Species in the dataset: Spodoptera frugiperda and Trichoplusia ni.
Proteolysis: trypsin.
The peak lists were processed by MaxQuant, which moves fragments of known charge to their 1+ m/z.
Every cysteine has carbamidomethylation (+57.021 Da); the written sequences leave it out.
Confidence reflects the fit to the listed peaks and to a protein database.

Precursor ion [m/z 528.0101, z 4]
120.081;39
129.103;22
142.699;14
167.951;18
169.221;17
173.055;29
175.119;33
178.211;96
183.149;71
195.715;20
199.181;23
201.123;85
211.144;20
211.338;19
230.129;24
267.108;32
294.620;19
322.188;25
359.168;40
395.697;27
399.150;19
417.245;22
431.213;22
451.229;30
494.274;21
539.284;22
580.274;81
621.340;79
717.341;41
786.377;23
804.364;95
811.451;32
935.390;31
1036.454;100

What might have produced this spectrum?
#1 PLDNVHNALVTMSHEEFR - 99%

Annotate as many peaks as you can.
120.081,Imm-F
175.119,y1
183.149,a2
201.123,internal VT
211.144,b2
267.108,internal HE
322.188,y2
359.168,y5^2
395.697,b7^2
431.213,b8^2
451.229,y3
539.284,b5
580.274,y4
717.341,y5
804.364,y6
935.390,y7
1036.454,y8